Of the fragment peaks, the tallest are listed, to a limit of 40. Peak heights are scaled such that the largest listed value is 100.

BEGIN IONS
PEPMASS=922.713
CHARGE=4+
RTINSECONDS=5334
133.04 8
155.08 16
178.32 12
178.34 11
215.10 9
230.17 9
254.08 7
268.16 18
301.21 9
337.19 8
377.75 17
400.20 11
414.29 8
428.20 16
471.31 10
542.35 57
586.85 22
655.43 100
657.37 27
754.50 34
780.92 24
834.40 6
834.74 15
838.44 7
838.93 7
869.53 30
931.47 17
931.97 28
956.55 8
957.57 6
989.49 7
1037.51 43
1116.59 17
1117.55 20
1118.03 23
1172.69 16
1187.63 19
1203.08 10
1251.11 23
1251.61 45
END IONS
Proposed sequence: (tmt)-ALGALVDSC(cam)APGLC(cam)PDWDSWDASK(tmt)PVTNAR
Probability: 99%
Next best: none close
Modified residues: a TMT 6/10/11-plex tag on the N-terminus, carbamidomethylation on C9, carbamidomethylation on C14 and a TMT 6/10/11-plex tag on K24 | Intensity explained: 82% | Protein: Filamin-A (FLNA, P21333) | Location: 197-226 | Species: Homo sapiens | Measured neutral mass: 3686.823 Da
Assigned peaks:
657.37: y(6)
1172.69: y(9)
586.85: y(9)^2
780.92: y(12)^2
838.44: y(13)^2
931.47: y(14)^2
1037.51: y(16)^2
1251.11: y(20)^2
834.40: y(20)^3
301.21: b(1)
414.29: b(2)
471.31: b(3)
542.35: b(4)
655.43: b(5)
754.50: b(6)
869.53: b(7)
956.55: b(8)
1116.59: b(9)
1187.63: b(10)
155.08: int PG
215.10: int VD
268.16: int PGL
428.20: int PGLC(cam)
133.04: Imm-C(cam)
230.17: whole tag
834.74: y(20)^3 isotope
931.97: y(14)^2 isotope
1251.61: y(20)^2 isotope

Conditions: The sample was obtained from Homo sapiens. Proteins extracted in 8 M urea, reduced, alkylated, trypsin digested 14 h, TMT sixplex labelled, pooled, desalted, HPLC fractionated; nano-LC-MS/MS on Orbitrap Fusion Lumos in data-dependent acquisition. Conditions of this sample: material: cultured cells. The proteins had been digested by trypsin. Spectra from Orbitrap Fusion Lumos, fragmentation method HCD.